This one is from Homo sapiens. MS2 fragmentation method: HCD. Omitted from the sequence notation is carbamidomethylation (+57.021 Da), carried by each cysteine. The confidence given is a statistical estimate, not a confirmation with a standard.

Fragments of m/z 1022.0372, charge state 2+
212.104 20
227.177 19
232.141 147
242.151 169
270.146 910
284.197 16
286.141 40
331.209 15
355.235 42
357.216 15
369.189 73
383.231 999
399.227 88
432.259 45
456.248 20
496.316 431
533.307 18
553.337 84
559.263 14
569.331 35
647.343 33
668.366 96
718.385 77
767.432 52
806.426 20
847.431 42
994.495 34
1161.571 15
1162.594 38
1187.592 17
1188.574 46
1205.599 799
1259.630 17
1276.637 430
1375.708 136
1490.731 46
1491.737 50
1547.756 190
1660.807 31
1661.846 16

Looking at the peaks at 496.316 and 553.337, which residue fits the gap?
A residue mass of 57.021, that of glycine (G), matches the observed gap of 57.021.

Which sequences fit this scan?
(+42.01)-GGLLLGDVAPNFEANTTVGR (0.99)

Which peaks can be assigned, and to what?
212.104 is int. PN; 227.177 is int. LL; 232.141 is y2; 242.151 is a3; 270.146 is b3; 284.197 is int. GLL; 286.141 is int. LGD; 331.209 is y3; 355.235 is a4; 383.231 is b4; 399.227 is int. LLGD; 432.259 is y4; 496.316 is b5; 533.307 is y5; 553.337 is b6; 668.366 is b7; 718.385 is y7; 767.432 is b8; 847.431 is y8; 994.495 is y9; 1187.592 is y11-18; 1188.574 is y11-17; 1205.599 is y11; 1276.637 is y12; 1375.708 is y13; 1490.731 is y14; 1491.737 is y14 isotope; 1547.756 is y15

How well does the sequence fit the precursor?
The expected m/z is 1022.0289, making the error +8.1 ppm.

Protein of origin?
Peroxiredoxin-6 (PRDX6, P30041), residues 3 to 22.

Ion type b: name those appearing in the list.
b3, b4, b5, b6, b7 and b8.